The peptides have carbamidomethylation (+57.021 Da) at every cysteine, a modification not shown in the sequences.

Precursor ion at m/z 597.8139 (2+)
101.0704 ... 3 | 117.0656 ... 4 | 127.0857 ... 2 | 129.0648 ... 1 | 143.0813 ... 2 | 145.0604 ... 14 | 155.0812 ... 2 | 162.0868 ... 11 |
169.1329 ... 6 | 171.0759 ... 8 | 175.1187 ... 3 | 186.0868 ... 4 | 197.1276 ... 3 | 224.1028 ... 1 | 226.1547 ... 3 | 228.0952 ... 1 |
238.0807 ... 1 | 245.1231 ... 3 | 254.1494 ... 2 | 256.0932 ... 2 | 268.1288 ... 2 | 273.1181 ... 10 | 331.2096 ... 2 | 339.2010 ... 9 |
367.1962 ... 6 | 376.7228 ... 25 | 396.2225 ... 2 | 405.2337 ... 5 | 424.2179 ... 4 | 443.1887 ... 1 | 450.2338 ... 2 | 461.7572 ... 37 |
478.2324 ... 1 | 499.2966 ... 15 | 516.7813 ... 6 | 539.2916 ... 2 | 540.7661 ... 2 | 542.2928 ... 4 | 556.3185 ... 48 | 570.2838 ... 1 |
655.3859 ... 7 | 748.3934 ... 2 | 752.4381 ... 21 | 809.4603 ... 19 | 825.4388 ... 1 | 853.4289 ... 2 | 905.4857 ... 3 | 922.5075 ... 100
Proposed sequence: SGQP[+15.9949]GPVGPAGVR, probability 0.90
Formula: C50H83N17O17; Calculated mass: 1193.6153 Da; Bond coverage: 9 of 12; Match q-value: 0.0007; Stretches of unproven order: S1-G2, P9-A10, G11-V12
Fragment matches:
922.51 y10
556.32 y6
461.76 y10++
376.72 y8++
752.44 y8
809.46 y9
499.30 y5
145.06 b2
273.12 b3
171.08 int. P[+15.9949]G
655.39 y7
169.13 int. PV-CO
367.20 int. P[+15.9949]GPV
405.23 y9++
186.09 int. GQ
424.22 int. P[+15.9949]GPVG
117.07 a2
245.12 a3
197.13 int. PV
175.12 y1
101.07 imm(Q)
905.49 y10-NH3
268.13 int. P[+15.9949]GP
254.15 int. GPV
155.08 int. GP
143.08 int. P[+15.9949]G-CO
256.09 b3-NH3
331.21 y3
539.29 y6-NH3
127.09 int. GP-CO
129.06 int. AG
443.19 b5

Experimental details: Enzyme used for proteolysis: trypsin. The peptides were measured on LTQ Orbitrap Velos.